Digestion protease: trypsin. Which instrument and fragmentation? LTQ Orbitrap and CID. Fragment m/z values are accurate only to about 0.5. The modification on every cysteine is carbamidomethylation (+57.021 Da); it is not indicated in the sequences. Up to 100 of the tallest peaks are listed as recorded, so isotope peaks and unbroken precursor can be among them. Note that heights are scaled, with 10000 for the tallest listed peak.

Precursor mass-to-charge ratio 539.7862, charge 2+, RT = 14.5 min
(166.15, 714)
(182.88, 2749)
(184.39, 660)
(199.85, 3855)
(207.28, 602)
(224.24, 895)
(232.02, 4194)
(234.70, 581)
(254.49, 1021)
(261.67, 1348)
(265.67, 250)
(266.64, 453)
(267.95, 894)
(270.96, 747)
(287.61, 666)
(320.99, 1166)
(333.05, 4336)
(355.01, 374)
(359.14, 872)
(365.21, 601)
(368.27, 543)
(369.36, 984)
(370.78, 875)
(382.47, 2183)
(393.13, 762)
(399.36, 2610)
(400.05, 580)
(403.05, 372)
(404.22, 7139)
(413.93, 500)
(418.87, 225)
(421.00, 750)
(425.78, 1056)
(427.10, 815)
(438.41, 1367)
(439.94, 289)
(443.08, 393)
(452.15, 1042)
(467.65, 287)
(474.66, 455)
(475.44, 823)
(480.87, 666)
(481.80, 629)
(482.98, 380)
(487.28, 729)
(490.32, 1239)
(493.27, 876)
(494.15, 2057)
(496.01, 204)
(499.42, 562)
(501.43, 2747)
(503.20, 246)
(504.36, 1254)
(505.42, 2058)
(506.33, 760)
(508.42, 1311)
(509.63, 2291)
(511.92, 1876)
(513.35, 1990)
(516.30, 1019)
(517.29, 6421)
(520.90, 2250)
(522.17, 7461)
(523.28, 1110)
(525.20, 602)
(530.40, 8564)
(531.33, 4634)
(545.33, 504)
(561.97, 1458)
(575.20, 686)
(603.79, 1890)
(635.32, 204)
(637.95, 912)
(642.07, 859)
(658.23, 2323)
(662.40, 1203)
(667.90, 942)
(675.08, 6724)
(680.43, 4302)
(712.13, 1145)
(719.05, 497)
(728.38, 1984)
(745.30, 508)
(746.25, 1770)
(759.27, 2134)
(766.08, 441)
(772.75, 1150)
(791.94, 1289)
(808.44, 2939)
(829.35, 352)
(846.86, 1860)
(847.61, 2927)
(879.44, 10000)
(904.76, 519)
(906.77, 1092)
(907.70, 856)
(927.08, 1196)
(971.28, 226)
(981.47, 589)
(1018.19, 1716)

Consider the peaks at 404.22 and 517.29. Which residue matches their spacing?
A residue mass of 113.08, that of leucine or isoleucine (L/I), matches the observed gap of 113.07.

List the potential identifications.
AQAQYIATGR
ID confidence: 0.99
Alternative assignments: none

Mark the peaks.
y2 +GR 232.02 | y3 +T 333.05 | y4 +A 404.22 | y5 +I 517.29 | y6 +Y 680.43 | y7 +Q 808.44 | y8 +A 879.44 | y9++ +Q 504.36 | b2 +AQ 199.85 | b4 +AQ 399.36 | b6 +YI 675.08 | b7 +A 746.25 | y5-H2O 499.42 | b5-NH3 545.33 | b6-NH3 658.23 | b7-H2O 728.38 | b8-H2O 829.35 | precursor-H2O++ 530.40

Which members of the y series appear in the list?
y2, y3, y4, y5, y6, y7, y8 and y9.

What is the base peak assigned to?
The identity of the m/z 879.44 peak is y8: the last 8 residues (AQYIATGR), charge 1+.